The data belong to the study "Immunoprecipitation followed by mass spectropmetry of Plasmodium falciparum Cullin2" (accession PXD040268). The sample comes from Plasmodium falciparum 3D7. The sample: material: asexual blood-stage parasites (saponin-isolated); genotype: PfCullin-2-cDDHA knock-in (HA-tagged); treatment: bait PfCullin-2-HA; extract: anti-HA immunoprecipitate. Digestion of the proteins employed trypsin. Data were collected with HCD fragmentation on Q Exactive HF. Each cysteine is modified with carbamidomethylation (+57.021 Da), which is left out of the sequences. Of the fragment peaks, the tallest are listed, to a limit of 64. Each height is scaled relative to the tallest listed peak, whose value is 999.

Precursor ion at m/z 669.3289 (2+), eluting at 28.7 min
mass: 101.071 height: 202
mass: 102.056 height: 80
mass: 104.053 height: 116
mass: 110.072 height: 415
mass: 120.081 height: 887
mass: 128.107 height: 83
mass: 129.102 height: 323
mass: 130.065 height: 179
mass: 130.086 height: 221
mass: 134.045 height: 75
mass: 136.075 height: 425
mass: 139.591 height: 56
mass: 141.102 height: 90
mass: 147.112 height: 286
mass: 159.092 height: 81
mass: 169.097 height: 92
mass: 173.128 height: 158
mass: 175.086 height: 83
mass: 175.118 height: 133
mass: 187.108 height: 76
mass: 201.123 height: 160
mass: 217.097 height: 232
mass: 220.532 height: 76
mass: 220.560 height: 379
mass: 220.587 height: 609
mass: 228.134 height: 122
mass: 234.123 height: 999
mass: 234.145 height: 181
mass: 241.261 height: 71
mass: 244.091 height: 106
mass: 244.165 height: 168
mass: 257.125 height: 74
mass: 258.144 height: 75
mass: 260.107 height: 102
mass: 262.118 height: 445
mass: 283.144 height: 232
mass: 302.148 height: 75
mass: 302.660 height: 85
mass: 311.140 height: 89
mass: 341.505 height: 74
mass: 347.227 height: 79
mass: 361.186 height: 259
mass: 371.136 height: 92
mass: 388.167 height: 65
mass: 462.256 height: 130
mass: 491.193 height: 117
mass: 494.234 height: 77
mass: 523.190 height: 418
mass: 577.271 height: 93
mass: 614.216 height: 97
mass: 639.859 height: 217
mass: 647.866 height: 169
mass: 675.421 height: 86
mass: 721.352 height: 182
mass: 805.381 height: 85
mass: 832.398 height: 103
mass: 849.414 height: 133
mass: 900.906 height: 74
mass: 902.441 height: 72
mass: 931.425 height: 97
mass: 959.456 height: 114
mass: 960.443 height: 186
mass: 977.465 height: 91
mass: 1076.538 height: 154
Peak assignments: 147.112 = y1; 234.145 = y2; 347.227 = y3; 462.256 = y4; 721.352 = y6; 849.414 = y7; 977.465 = y8; 1076.538 = y9; 262.118 = b2; 361.186 = b3; 129.102 = y1-18; 130.086 = y1-17; 959.456 = y8-18; 960.443 = y8-17; 234.123 = a2; 388.167 = internal-QQM; 101.071 = imm. Q; 104.053 = imm. M; 120.081 = imm. F
Sequence: NFVQQMQDISK [very high, 99%]
PTMs: none
Chemical formula: C57H92N16O19S
Calculated monoisotopic mass: 1336.6445 Da
Matched intensity: 44%
From protein: FACT complex subunit (PF3D7_0517400, Q8I3T4)
Precursor neutral mass: 1336.643 Da
Stretches of unproven order: N1-F2, M6-Q7